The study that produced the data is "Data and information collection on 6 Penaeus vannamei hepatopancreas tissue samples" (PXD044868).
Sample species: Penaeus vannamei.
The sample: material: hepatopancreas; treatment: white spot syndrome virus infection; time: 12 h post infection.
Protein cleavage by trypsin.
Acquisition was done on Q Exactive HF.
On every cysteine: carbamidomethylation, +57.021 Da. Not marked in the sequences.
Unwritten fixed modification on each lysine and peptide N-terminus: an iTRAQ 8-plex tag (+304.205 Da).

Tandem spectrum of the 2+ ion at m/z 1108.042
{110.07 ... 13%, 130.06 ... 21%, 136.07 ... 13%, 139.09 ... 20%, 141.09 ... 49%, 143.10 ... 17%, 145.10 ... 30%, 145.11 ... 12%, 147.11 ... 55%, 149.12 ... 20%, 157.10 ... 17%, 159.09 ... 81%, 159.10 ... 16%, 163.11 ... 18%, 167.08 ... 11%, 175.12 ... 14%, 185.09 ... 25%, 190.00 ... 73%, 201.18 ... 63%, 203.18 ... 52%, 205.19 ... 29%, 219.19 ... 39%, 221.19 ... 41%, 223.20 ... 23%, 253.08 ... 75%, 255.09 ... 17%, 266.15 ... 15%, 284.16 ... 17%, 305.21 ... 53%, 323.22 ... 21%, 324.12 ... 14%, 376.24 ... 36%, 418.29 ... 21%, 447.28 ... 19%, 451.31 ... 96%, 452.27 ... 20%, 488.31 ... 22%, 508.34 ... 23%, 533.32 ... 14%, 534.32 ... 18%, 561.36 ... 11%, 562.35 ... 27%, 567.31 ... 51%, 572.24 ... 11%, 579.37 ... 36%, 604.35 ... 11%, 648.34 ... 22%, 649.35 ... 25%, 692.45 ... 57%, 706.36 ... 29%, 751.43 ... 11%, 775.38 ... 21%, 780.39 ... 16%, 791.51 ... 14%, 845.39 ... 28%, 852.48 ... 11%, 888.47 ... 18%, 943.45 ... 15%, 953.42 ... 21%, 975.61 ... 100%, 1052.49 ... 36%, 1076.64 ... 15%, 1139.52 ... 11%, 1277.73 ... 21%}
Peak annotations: y1 (451.31) | y2 (508.34) | y4 (751.43) | y5 (852.48) | b1 (452.27) | b2 (567.31) | b4 (845.39) | imm(Y) (136.07) | imm(W) (159.09)
Potential peptides:
1. FDYDTCWATGWGK: 99%
Mods: only the fixed ones; Molecular formula: C88[13C]14H143N23[15N]2O28S; Theoretical neutral mass: 2214.0665 Da; Share of listed intensity explained: 18%; Measured neutral mass: 2214.069 Da; Residues whose order the peaks leave open: Y3-D4, T5-A8, G10-W11